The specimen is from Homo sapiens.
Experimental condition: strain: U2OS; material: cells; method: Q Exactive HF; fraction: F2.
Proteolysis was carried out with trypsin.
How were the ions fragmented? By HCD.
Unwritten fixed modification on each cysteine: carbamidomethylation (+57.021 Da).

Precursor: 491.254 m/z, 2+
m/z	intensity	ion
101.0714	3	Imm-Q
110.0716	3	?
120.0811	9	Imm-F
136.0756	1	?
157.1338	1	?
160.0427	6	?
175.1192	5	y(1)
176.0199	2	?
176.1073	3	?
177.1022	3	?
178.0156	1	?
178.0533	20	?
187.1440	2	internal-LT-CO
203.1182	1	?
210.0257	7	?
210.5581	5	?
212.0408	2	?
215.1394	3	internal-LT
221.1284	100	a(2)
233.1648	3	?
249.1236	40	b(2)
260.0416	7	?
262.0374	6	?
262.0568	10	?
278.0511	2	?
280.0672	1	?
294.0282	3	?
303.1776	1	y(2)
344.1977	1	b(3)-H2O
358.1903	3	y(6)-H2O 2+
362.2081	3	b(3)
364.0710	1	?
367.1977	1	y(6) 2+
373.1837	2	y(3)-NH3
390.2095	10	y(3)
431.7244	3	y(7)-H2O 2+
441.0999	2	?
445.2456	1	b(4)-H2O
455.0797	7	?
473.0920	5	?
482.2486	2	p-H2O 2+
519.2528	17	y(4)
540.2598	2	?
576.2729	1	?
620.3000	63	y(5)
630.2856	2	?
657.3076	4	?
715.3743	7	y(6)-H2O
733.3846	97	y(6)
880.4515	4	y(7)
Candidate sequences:
  TFLTESQR (confidence 0.99)
Modified residues: none
Chemical formula: C42H68N12O15
Calculated monoisotopic mass: 980.4927 Da
Measured neutral mass: 980.493 Da
Order not fixed by the main ion series: none